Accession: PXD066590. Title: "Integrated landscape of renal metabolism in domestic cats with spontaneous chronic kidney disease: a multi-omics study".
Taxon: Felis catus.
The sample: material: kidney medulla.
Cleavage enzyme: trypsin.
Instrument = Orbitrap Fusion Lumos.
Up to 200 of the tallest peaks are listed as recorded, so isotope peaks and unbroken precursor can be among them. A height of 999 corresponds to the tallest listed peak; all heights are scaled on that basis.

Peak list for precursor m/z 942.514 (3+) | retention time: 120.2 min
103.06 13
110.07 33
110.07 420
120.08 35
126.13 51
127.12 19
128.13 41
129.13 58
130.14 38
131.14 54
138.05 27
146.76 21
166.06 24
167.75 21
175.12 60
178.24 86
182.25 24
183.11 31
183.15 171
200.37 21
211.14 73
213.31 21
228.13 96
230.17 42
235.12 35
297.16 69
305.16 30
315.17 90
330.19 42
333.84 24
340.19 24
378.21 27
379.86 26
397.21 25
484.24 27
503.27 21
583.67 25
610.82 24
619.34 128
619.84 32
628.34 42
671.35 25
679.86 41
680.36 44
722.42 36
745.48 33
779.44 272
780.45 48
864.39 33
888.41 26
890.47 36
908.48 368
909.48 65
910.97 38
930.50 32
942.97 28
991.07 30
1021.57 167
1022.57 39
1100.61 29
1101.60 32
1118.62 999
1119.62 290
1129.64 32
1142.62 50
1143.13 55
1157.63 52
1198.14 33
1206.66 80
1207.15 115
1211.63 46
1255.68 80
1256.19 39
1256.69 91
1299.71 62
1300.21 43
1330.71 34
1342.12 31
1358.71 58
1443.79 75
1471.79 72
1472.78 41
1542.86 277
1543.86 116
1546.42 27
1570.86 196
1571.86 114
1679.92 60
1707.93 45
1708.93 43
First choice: LNSVQSSERPLFLVHPIEGSITVFR
Posterior probability: 0.99
Intensity explained: 87%
Cleavages seen: 15 of 24
Protein's organism: Felis catus
Order taken from the database: L1-N2, S6-E8, R9-L11, S20-F24
Assignments: imm H (110.07), imm F (120.08), tag reporter (126.13), tag reporter (127.12), tag reporter (128.13), tag reporter (129.13), tag reporter (130.14), tag reporter (131.14), y1 (175.12), internal-PL-CO (183.15), internal-PL (211.14), b2 (228.13), internal-HP (235.12), b3-H2O (297.16), y2-NH3 (305.16), b3 (315.17), internal-PIE (340.19), b4-NH3 (397.21), internal-PIEGS (484.24), y11-H2O(2+) (619.34), y11-H2O(2+) iso1 (619.84), y11(2+) (628.34), b12-NH3(2+) (671.35), b12(2+) (679.86), b12(2+) iso1 (680.36), y6 (722.42), y7 (779.44), y7 iso1 (780.45), y8-H2O (890.47), y8 (908.48), y8 iso1 (909.48), y17(2+) (991.07), y9 (1021.57), y9 iso1 (1022.57), y10-H2O (1100.61), y10-NH3 (1101.60), y10 (1118.62), y10 iso1 (1119.62), y20(2+) (1142.62), y20(2+) iso1 (1143.13), y21-NH3(2+) (1198.14), y21(2+) (1206.66), y21(2+) iso1 (1207.15), b11 (1211.63), y11 (1255.68), y11 iso1 (1256.69), y23(2+) (1299.71), y23(2+) iso1 (1300.21), a12 (1330.71), b12 (1358.71), a13 (1443.79), b13 (1471.79), b13 iso1 (1472.78), a14 (1542.86), a14 iso1 (1543.86), b14 (1570.86), b14 iso1 (1571.86), a15 (1679.92), b15 (1707.93), b15 iso1 (1708.93)